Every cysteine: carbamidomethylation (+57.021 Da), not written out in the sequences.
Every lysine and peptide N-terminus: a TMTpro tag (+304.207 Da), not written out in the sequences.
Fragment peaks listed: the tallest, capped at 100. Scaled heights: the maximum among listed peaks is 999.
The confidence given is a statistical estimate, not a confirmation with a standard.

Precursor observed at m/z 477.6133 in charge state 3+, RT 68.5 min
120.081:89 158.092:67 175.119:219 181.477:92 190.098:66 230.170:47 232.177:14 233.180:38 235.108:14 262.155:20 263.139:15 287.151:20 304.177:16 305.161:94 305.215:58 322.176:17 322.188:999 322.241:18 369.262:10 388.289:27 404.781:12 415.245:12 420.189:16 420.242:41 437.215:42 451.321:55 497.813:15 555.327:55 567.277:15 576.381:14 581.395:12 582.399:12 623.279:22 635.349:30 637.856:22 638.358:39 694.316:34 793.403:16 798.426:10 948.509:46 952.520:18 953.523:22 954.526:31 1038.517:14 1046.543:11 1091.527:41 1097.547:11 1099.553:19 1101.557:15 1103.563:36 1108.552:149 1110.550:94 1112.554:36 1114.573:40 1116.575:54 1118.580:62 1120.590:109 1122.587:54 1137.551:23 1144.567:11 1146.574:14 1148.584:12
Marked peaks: 120.081 (imm(F)); 158.092 (y1-NH3); 175.119 (y1); 304.177 (y2-H2O); 305.161 (y2-NH3); 305.215 (tag ion); 322.188 (y2); 369.262 (b1(2+)); 404.781 (b2(2+)); 420.189 (y3-NH3); 437.215 (y3); 497.813 (b4(2+)); 555.327 (b5(2+)); 623.279 (y5); 694.316 (y6)
Candidate: KAGEDFR 99%
Formula: C51[13C]14H105N13[15N]4O18
Bond coverage: 5 of 6

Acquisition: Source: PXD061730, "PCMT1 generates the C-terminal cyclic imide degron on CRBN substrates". Species listed for the study: Homo sapiens and Mus musculus. Conditions of this sample: run type: fraction series; material: hippocampus; tmt channels: wild type and Crbn knockout mice (4 each); fraction: 4. Proteins were digested with trypsin. Acquisition details: instrument Orbitrap Eclipse, fragmentation HCD.